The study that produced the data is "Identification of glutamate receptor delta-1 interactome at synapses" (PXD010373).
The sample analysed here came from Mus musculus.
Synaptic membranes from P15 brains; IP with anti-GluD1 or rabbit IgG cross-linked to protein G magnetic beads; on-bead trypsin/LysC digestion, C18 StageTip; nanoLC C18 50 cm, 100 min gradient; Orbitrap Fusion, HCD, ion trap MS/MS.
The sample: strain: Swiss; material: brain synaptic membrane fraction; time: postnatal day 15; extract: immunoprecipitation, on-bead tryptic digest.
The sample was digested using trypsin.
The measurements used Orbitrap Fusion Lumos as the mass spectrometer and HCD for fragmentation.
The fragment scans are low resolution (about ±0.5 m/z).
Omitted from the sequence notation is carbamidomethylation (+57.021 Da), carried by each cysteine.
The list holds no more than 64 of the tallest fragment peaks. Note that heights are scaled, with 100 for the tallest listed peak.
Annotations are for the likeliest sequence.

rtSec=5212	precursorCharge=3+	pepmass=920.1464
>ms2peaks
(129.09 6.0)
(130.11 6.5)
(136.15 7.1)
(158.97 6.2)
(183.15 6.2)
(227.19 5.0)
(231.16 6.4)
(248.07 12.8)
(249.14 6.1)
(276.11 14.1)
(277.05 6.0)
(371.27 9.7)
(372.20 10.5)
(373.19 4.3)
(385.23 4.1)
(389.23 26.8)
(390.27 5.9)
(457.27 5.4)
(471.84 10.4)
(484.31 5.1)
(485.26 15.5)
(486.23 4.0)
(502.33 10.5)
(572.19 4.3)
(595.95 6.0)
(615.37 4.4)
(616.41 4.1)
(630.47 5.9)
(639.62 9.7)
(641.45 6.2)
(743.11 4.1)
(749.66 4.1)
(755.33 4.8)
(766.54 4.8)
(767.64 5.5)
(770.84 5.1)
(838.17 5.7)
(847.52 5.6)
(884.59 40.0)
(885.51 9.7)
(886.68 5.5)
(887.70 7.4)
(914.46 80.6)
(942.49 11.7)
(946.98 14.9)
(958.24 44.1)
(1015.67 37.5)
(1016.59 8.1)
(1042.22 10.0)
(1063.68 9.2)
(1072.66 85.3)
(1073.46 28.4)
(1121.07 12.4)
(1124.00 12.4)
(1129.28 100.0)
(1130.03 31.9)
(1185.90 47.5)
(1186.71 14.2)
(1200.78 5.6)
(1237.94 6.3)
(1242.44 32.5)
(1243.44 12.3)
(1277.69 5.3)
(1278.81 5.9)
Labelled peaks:
y7 942.49
y7^2 471.84
y12^2 743.11
y15^2 +PSV 884.59
y16^2 +F 958.24
y17^2 +D 1015.67
y18^2 +N 1072.66
y19^2 +L 1129.28
y20^2 +I 1185.90
y21^2 +L 1242.44
b2 +QF 276.11
b3 +L 389.23
b4 +I 502.33
b5 +L 615.37
y18-H2O^2 1063.68
b3-H2O 371.27
b3-NH3 372.20
b4-H2O 484.31
b4-NH3 485.26
b18-H2O^2 1042.22
a2 248.07
prec-H2O^3 914.46
b3 13C 390.27
b4-NH3 13C 486.23
Leading candidate: QFLILNDFPSVNEAIDQRNQQLR, very likely, 90%
Calculated monoisotopic mass: 2757.4198 Da
Mass error: -0.9 ppm
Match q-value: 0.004
Protein match: Mediator of RNA polymerase II transcription subunit 22 (Med22, Q62276)
Location: 84-106
Species: Mus musculus
Order not fixed by the main ion series: Q1-F2, P9-V11, N12-D16, Q17-R23